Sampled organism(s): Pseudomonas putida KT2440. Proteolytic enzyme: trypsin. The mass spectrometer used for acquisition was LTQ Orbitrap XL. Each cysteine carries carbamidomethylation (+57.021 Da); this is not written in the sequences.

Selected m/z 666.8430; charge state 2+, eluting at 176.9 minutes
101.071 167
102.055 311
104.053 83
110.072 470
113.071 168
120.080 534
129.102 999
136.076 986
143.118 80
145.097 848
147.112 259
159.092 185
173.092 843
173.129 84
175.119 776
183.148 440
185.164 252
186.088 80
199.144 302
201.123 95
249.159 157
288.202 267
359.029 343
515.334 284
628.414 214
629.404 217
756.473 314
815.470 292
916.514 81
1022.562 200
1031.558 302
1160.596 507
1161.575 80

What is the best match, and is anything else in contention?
{"TAEDTWELVIR": "99%"}

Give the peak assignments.
y1 = 175.119, y2 = 288.202, y5 = 629.404, y6 = 815.470, y7 = 916.514, y8 = 1031.558, y9 = 1160.596, b2 = 173.092, a2 = 145.097, Imm-E = 102.055, Imm-W = 159.092

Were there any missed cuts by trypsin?
No.